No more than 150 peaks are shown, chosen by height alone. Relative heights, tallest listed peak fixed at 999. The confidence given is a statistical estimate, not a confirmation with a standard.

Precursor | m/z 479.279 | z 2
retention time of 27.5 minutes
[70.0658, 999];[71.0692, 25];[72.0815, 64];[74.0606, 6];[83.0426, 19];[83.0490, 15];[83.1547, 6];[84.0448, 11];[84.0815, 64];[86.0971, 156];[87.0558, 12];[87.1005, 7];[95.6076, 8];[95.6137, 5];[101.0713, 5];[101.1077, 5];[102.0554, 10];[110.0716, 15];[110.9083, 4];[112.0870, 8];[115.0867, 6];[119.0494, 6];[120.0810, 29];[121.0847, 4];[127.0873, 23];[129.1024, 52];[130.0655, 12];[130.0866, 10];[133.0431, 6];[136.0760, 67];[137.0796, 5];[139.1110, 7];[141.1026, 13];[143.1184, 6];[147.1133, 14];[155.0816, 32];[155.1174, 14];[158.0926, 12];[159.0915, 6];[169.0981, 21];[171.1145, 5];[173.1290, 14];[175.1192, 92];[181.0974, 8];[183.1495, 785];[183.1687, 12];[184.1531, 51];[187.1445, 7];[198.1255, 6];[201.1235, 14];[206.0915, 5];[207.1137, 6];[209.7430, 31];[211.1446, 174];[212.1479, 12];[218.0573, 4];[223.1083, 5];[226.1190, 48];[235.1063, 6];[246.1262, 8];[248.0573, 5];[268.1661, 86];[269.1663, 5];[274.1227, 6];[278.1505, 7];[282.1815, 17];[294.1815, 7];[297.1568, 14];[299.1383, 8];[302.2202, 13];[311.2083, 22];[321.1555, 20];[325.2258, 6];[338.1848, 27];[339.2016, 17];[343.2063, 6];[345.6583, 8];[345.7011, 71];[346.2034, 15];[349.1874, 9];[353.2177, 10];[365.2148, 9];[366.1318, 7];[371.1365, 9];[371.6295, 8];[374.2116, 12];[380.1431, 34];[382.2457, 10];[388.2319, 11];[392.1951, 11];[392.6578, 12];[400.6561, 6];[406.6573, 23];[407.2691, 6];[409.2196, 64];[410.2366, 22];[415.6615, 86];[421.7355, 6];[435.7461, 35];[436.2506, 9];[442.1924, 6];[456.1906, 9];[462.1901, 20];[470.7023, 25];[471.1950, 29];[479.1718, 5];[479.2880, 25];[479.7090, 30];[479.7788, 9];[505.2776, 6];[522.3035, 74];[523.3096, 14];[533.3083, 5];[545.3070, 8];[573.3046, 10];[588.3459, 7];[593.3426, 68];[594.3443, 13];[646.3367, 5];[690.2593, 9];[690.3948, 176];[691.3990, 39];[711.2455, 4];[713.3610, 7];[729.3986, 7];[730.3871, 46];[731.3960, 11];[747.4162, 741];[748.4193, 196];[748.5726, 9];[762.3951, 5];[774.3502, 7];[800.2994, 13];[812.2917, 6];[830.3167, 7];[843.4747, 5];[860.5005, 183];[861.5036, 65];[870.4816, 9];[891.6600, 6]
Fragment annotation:
175.1192: y1 +R
338.1848: y2 +Y
409.2196: y3 +A
522.3035: y4 +L
593.3426: y5 +A
690.3948: y6 +P
345.7011: y6++
747.4162: y7 +G
374.2116: y7++
860.5005: y8 +L
211.1446: b2 +PL
268.1661: b3 +G
365.2148: b4 +P
158.0926: y1-NH3
321.1555: y2-NH3
392.1951: y3-NH3
505.2776: y4-NH3
730.3871: y7-NH3
843.4747: y8-NH3
183.1495: a2
127.0873: internal GP-CO
141.1026: internal PA-CO
143.1184: internal LG-CO
155.0816: internal GP
169.0981: internal PA
171.1145: internal LG
207.1137: internal AY-CO
226.1190: internal GPA
235.1063: internal AY
282.1815: internal PAL
339.2016: internal LGPA
353.2177: internal PALA
70.0658: immonium P
86.0971: immonium L/I
112.0870: immonium R-NH3
136.0760: immonium Y
71.0692: immonium P M+1
87.1005: immonium L/I M+1
137.0796: immonium Y M+1
184.1531: a2 M+1
212.1479: b2 M+1
346.2034: y6++ M+1
523.3096: y4 M+1
594.3443: y5 M+1
691.3990: y6 M+1
731.3960: y7-NH3 M+1
748.4193: y7 M+1
861.5036: y8 M+1
Assignment: PLGPALAYR
Est. probability: 99%
Elemental formula: C45H72N12O11
Theoretical neutral mass: 956.5444 Da
Backbone bonds with an ion: 8 of 8
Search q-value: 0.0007
Protein: Alpha-2-HS-glycoprotein (AHSG, A0A384D8Z2)
Location: 20-28
Observed mass: 956.543 Da
Termini: one end was not made by the enzyme

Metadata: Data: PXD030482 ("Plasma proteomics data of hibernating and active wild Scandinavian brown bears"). organism=Ursus arctos arctos. The sample: material: blood plasma (EDTA); extract: 50K MWCO filter permeate. For digestion, trypsin was used. The instrument in this experiment was Q Exactive HF; ions were fragmented by HCD.